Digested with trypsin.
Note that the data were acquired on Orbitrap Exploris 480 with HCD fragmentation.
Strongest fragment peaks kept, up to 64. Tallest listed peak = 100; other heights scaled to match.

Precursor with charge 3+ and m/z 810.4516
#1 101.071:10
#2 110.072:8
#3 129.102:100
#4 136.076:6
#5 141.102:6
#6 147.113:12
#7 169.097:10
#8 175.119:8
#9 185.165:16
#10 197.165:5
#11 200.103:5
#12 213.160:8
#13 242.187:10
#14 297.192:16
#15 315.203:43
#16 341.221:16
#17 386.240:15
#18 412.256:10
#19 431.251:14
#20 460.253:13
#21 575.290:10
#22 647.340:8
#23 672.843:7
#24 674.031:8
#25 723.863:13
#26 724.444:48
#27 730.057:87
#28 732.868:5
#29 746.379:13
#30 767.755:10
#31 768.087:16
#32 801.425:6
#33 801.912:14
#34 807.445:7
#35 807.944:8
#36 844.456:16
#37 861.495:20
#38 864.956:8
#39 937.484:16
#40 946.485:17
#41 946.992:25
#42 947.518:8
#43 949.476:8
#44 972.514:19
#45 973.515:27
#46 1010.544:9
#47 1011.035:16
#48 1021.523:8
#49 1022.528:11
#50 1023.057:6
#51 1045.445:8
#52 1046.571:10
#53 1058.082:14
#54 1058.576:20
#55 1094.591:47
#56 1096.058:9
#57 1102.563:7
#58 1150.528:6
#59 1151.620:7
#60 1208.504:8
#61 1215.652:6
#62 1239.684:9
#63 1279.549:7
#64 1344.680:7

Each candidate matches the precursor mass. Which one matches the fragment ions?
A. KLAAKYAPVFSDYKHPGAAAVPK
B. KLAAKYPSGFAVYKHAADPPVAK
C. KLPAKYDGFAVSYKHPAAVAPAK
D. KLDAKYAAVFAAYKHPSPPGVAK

Answer: C

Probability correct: 99%
Assigned peaks:
110.072,imm H
129.102,y1-H2O
136.076,imm Y
147.113,y1
242.187,b2
297.192,y3-H2O
315.203,y3
386.240,y4
431.251,y9(2+)
460.253,int PAKY
724.444,y8
730.057,y21(3+)
767.755,y22(3+)
768.087,y22(3+) isotope
807.445,y16(2+)
807.944,y16(2+) isotope
861.495,y9
864.956,y17(2+)
946.485,y18(2+)
946.992,y18(2+) isotope
1010.544,y19(2+)
1058.082,b20(2+)
1058.576,b20(2+) isotope
1094.591,y21(2+)
1239.684,y12